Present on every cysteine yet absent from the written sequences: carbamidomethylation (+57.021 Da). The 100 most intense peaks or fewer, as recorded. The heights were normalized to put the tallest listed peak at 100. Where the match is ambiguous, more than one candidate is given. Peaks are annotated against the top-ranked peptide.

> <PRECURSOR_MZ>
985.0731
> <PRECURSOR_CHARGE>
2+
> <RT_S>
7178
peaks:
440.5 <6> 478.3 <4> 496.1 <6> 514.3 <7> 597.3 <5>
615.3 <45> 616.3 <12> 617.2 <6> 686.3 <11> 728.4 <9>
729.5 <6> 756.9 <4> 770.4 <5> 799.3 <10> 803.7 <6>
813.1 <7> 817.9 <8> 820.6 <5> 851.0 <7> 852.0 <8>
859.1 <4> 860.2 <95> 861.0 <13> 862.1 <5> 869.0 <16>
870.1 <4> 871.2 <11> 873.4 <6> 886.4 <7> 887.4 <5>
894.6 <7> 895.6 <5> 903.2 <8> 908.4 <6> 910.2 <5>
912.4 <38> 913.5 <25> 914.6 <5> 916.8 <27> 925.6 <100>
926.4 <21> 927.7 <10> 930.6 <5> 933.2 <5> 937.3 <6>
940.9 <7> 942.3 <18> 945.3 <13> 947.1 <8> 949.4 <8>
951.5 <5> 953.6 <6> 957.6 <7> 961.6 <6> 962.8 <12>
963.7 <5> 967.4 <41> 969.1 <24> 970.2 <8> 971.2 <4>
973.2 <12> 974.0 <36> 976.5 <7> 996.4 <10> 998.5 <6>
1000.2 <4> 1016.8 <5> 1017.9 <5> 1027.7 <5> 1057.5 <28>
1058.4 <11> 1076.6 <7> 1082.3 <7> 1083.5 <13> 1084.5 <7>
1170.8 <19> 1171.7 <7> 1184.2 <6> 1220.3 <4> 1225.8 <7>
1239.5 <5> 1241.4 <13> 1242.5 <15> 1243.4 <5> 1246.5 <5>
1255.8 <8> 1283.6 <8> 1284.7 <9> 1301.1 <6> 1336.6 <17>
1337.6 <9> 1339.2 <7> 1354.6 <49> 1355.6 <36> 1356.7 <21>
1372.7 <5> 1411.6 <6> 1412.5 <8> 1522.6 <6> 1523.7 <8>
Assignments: 597.3 [y6-H2O]; 615.3 [y6]; 616.3 [y6 iso1]; 686.3 [b7]; 728.4 [y7]; 799.3 [b8]; 886.4 [y9]; 912.4 [b9]; 913.5 [b9 iso1]; 951.5 [b10-H2O]; 1057.5 [y11]; 1058.4 [y11 iso1]; 1083.5 [b11]; 1084.5 [b11 iso1]; 1170.8 [y12]; 1171.7 [y12 iso1]; 1241.4 [b13]; 1283.6 [y13]; 1336.6 [b14-H2O]; 1354.6 [b14]; 1355.6 [b14 iso1]; 1523.7 [y16-NH3]
Match: LAMLSGILLGNGTLPATILT (0.90)
Modified residues: none
Formula: C89H157N21O26S
Theoretical neutral mass: 1968.1329 Da
Explained intensity: 31%
Bonds covered: 6 of 19
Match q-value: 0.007
Protein: eIF5-mimic protein 1 (BZW2, Q9Y6E2)
Residues: 151-170
Taxon: Homo sapiens
Precursor neutral mass: 1968.132 Da
Order not fixed by the main ion series: L1-I7, G10-N11, G12-T13, P15-T20

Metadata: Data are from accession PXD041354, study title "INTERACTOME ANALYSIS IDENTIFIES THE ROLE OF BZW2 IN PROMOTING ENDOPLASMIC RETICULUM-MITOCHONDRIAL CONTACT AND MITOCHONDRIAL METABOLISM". The sample originates from Homo sapiens. Sample details: strain: HEK293; material: cells; genotype: stable BZW2 expression; extract: anti-FLAG immunoprecipitation. The sample was digested using trypsin. The spectra come from Orbitrap Fusion, and fragmentation was by CID. Fragment tolerance: 0.5 m/z.